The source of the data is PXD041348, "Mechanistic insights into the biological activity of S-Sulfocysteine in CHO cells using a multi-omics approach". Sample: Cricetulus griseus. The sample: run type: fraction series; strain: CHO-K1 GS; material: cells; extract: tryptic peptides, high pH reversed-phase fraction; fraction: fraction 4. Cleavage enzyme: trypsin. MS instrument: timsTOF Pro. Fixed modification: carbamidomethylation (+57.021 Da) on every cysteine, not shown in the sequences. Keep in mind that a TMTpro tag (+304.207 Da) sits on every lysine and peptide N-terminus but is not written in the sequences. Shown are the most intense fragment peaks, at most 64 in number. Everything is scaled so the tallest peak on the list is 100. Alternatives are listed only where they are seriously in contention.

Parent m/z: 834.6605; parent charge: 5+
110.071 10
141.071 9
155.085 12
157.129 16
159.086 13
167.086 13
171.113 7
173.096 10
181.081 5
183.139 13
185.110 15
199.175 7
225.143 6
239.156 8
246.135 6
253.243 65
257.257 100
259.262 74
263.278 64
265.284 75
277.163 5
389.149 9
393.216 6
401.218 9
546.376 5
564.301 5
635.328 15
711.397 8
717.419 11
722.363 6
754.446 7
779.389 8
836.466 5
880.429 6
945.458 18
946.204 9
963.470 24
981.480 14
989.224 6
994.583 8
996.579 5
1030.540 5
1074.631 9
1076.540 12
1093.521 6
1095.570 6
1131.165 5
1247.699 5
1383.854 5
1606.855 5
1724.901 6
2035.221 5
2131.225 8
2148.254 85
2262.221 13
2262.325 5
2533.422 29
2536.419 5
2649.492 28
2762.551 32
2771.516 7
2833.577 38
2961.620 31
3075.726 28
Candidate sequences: {"DGSASGTTLLEALDCILPPTRPTDKPLRLPLQD": 0.90}
Modifications: only the fixed ones
Molecular formula: C170[13C]14H308N44[15N]4O58S
Mass error: -0.9 ppm
Intensity explained: 31%
Cleavages seen: 13 of 32
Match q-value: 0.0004
Neutral mass: 4168.266 Da
Specificity: one end was not made by the enzyme
Order not fixed by the main ion series: D1-S3, L10-E11, D14-I16, P18-D24, K25-D33
Assignments:
110.071 10 unknown
141.071 9 unknown
155.085 12 unknown
157.129 16 unknown
159.086 13 unknown
167.086 13 unknown
171.113 7 unknown
173.096 10 unknown
181.081 5 unknown
183.139 13 unknown
185.110 15 unknown
199.175 7 unknown
225.143 6 unknown
239.156 8 unknown
246.135 6 unknown
253.243 65 unknown
257.257 100 unknown
259.262 74 unknown
263.278 64 unknown
265.284 75 unknown
277.163 5 unknown
389.149 9 LDC internal
393.216 6 unknown
401.218 9 unknown
546.376 5 unknown
564.301 5 b3
635.328 15 b4
711.397 8 unknown
717.419 11 unknown
722.363 6 b5
754.446 7 y17(3+)
779.389 8 b6
836.466 5 unknown
880.429 6 b7
945.458 18 unknown
946.204 9 unknown
963.470 24 b8-H2O
981.480 14 b8
989.224 6 unknown
994.583 8 unknown
996.579 5 unknown
1030.540 5 unknown
1074.631 9 y16(2+)
1076.540 12 b9-H2O
1093.521 6 unknown
1095.570 6 unknown
1131.165 5 y17(2+)
1247.699 5 unknown
1383.854 5 y9
1606.855 5 unknown
1724.901 6 unknown
2035.221 5 unknown
2131.225 8 y16-NH3
2148.254 85 y16
2262.221 13 unknown
2262.325 5 unknown
2533.422 29 unknown
2536.419 5 unknown
2649.492 28 y20
2762.551 32 y21
2771.516 7 unknown
2833.577 38 y22
2961.620 31 unknown
3075.726 28 y24